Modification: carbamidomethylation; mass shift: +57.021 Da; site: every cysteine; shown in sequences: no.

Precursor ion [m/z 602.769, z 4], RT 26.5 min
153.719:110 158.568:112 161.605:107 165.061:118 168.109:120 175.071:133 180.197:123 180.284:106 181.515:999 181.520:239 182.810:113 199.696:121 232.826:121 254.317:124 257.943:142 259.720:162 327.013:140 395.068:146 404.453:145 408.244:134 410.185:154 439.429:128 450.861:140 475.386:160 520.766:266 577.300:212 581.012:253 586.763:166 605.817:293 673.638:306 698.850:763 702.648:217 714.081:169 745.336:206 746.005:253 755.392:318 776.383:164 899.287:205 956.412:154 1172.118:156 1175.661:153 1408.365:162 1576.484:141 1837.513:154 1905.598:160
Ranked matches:
  SSGASCSDM(ox)LGEGLGEREHSVAR	0.90
Modified residues: oxidation on M9 | Intensity explained: 33% | Species: Chlamydomonas reinhardtii
Marked peaks: [(698.850, "y13^2"), (755.392, "y14^2"), (673.638, "y18^3"), (605.817, "y11^2"), (520.766, "y9^2"), (581.012, "y22^4"), (702.648, "y19^3"), (745.336, "y21^3"), (899.287, "b9"), (175.071, "b2")]

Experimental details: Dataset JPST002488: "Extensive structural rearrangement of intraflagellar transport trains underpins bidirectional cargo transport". The sample material stems from Chlamydomonas reinhardtii. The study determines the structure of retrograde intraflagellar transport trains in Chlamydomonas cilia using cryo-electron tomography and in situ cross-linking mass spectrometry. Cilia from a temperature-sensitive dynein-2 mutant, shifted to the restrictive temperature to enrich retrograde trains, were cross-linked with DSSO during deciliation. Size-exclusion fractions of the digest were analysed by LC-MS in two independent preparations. The sample: strain: CC-4422 (dhc1b-3, mt+); genotype: dhc1b-3 temperature-sensitive dynein-2 heavy chain mutant; material: cilia; treatment: 34 °C for 10 hours, in situ DSSO cross-linking; medium: Tris-acetate-phosphate (TAP); extract: DSSO cross-linked peptides, size exclusion chromatography fraction; fraction: SEC C4. Protease used: trypsin. Run on Orbitrap Eclipse.